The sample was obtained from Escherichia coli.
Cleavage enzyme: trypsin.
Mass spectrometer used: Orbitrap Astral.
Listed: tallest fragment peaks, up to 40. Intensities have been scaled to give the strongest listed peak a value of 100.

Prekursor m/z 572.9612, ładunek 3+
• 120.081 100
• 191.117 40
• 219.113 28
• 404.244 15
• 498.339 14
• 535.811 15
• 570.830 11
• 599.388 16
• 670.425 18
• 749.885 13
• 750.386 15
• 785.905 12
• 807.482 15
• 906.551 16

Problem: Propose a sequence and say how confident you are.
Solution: FAENDAYVHATPLIR
Reliability: 0.99
Also possible: none close

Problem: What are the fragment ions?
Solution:
120.081 imm F
191.117 a2
219.113 b2
404.244 y7(2+)
498.339 y4
570.830 y10(2+)
599.388 y5
670.425 y6
749.885 y13(2+)
750.386 y13(2+) iso1
807.482 y7
906.551 y8

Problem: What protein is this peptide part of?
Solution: Dihydrolipoyllysine-residue acetyltransferase component of pyruvate dehydrogenase complex (aceF, P06959), residues 320 to 334.

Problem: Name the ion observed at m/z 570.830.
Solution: What appears at m/z 570.830 is y10(2+), namely the last 10 residues (AYVHATPLIR), charge 2+.

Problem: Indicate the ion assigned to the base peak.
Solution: m/z 120.081 is imm F: the immonium ion of phenylalanine.

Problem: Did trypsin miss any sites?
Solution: Zero missed sites.